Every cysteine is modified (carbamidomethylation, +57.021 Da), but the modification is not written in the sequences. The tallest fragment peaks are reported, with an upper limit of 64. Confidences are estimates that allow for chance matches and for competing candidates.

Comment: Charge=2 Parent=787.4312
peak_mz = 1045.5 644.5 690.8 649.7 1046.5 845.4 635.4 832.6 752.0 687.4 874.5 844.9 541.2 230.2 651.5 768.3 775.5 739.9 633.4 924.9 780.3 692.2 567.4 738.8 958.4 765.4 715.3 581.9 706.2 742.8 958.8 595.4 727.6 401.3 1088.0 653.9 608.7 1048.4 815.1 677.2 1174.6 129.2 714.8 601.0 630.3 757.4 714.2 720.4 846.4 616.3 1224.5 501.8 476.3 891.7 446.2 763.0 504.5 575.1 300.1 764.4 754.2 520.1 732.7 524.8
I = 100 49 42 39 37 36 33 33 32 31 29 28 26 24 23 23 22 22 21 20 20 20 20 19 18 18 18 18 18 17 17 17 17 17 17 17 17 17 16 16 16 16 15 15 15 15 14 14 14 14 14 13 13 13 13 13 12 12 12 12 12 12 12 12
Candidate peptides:
  SIVTKSIVNADAEAR (prob. 0.99)
Elemental formula: C66H116N20O24; Explained intensity: 22%; Bonds covered: 7 of 14; From protein: Phycobilisome protein (Tery_3650, Q10YG0); Position in protein: 2-16; Order not shown by the fragments: S1-I2, V8-D11, A12-R15
Annotated peaks: y_4 446.2, y_8 845.4, y_9 958.4, y_10 1045.5, y_13++ 687.4, b_3 300.1, b_4 401.3, b_6 616.3, y_8 iso1 846.4, y_10 iso1 1046.5

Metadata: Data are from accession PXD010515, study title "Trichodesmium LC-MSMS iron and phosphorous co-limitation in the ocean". Material from Trichodesmium erythraeum IMS101 was analysed. Trichodesmium erythraeum IMS101 was grown under replete, iron-limited, phosphorus-limited and Fe/P co-limited conditions. Cell lines had been selected under 380 or 750 ppm CO2 for about 7 years. The study compares label-free proteomes across nutrient and CO2 treatments with three biological replicates each. Recorded for this sample: strain: IMS101. Digest: trypsin. Recorded on Orbitrap Fusion. Fragments were measured at unit resolution, so match them within 0.5 m/z.